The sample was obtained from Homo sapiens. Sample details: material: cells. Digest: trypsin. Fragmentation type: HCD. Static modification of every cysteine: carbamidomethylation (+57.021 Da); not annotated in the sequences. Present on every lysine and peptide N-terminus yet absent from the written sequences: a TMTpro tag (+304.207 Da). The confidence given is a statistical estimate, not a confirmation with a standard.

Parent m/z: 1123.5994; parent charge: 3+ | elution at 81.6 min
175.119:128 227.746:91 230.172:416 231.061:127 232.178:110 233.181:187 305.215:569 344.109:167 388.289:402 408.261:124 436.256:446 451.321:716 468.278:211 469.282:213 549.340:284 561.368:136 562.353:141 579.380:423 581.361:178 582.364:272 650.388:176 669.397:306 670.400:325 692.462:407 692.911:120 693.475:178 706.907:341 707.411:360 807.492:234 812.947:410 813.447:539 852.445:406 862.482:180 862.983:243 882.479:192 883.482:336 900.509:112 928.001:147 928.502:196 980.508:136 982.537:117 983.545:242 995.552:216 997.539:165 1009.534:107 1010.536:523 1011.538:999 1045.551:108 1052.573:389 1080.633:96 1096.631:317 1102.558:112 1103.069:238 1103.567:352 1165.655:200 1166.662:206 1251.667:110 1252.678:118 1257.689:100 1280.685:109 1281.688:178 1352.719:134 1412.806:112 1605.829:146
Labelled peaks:
* 305.215 = cleaved tag
* 408.261 = a1+
* 436.256 = b1+
* 451.321 = y1+
* 549.340 = b2+
* 561.368 = y2-H2O+
* 562.353 = y2-NH3+
* 579.380 = y2+
* 650.388 = b3+
* 692.462 = y3+
* 706.907 = b7++
* 707.411 = b7++ M+1
* 807.492 = y4+
* 812.947 = b9++
* 813.447 = b9++ M+1
* 852.445 = b5+
* 862.482 = b10++
* 862.983 = b10++ M+1
* 928.001 = b11++
* 928.502 = b11++ M+1
* 980.508 = b6+
* 995.552 = y6+
* 1009.534 = b12++
* 1052.573 = y7+
* 1102.558 = b14++
* 1103.069 = b14++ M+1
* 1103.567 = b14++ M+2
* 1165.655 = y8+
* 1166.662 = y8+ M+1
* 1280.685 = y9+
* 1412.806 = b7+
Peptide matches: {"MLTSDQKPDVMYADIGGMDIQK": "high"}
Modified residues: only the fixed ones; Calculated monoisotopic mass: 3367.7648 Da; Explained intensity: 54%; Source protein: 26S proteasome regulatory subunit 6B (PSMC4, P43686); Location: 153-174; Protein's organism: Homo sapiens; Observed mass: 3367.776 Da; Termini: one end was not made by the enzyme; Order not fixed by the main ion series: S4-D5, P8-D9, G17-M18